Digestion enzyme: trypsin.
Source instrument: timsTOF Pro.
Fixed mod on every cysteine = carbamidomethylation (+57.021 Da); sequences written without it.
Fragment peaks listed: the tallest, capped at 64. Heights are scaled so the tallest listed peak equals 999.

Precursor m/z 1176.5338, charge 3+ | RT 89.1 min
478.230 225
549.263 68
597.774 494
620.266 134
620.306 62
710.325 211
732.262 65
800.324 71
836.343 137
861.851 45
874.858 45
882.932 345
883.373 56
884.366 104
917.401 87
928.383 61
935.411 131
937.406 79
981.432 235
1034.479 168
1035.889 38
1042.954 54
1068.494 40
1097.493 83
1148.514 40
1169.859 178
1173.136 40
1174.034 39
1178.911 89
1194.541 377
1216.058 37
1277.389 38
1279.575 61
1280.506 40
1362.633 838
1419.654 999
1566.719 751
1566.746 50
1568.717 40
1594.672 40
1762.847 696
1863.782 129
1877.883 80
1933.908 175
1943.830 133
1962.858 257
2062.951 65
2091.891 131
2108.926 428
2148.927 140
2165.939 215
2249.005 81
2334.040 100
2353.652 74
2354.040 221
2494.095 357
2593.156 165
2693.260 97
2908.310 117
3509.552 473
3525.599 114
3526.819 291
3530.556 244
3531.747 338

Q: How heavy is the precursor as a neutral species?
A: The expression (m/z − 1.00728) × 3 evaluates to 3526.580 Da.

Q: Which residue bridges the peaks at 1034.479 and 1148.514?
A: The gap is 114.035, which matches asparagine (N), residue mass 114.043.

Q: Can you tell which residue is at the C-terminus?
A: The residue is lysine (K).

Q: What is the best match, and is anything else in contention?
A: TTGCSLSEVVNMDAEGNPVFGPAPGSDAFAAAMEK
Confidence: high
Alternatives: none

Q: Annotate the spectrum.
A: y4 (478.230), y5 (549.263), y12++ (597.774), b6 (620.266), y6 (620.306), y15++ (710.325), b8 (836.343), b9-H2O (917.401), b9 (935.411), b10 (1034.479), y11 (1097.493), b11 (1148.514), y12 (1194.541), b12 (1279.575), y14 (1362.633), y15 (1419.654), y16 (1566.719), b15 (1594.672), y18 (1762.847), y20 (1933.908), b19-H2O (1943.830), y21 (2062.951), b20-NH3 (2091.891), b20 (2108.926), b21-NH3 (2148.927), b21 (2165.939), y23 (2249.005), b23 (2334.040), y25 (2494.095), y26 (2593.156)

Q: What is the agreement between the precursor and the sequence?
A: Against the calculated m/z of 1176.5303, the error is +3.0 ppm.

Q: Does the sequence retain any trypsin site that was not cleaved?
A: Missed cleavages: none.

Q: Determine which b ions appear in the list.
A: b6, b8, b9, b10, b11, b12, b15, b20, b21 and b23.